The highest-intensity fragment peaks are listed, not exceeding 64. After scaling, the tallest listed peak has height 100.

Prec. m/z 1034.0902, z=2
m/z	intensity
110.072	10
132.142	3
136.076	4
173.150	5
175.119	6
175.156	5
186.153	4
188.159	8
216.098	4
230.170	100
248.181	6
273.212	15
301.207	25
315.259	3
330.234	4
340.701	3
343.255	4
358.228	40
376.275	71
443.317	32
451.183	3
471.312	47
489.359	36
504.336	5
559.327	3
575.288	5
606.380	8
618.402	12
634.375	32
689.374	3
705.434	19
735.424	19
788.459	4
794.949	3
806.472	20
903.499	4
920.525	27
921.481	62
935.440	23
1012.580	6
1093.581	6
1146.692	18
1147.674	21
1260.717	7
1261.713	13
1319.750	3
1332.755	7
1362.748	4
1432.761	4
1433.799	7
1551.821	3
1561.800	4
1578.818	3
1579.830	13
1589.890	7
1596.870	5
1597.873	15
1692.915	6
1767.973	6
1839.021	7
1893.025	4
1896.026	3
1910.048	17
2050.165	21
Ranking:
  (+229.16)-AGIYTADLINTSEIK(+229.16) [0.99]
Modifications: a TMT 6/10/11-plex tag on the N-terminus and a TMT 6/10/11-plex tag on K15
Calculated mass: 2066.1665 Da
Precursor mass error: -0.3 ppm
Order not fixed by the main ion series: A6-D7, N10-T11
Ions assigned: whole tag 230.170; y1 376.275; b7 921.481; b3 471.312; b2 358.228; y2 489.359; b4 634.375; a3 443.317; y6 920.525; b1 301.207; b5 735.424; y4 705.434; y8 1146.692; a1 273.212; y12-17 1579.830; y3 618.402; a4 606.380; y11 1433.799; y10 1332.755; y13-17 1692.915; y12 1596.870; Y immonium 136.076; b13-17 1561.800; int NT 216.098; a2 330.234; b12-17 1432.761; y6-17 903.499; b11 1362.748; b13 1578.818; int YTAD 451.183

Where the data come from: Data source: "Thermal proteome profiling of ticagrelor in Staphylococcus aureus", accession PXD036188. The sample derives from Staphylococcus aureus. Sample conditions: tmt mix: ticagrelor doses and temperatures (2D thermal proteome profiling). Proteins were digested with trypsin. The peptides were measured on Q Exactive.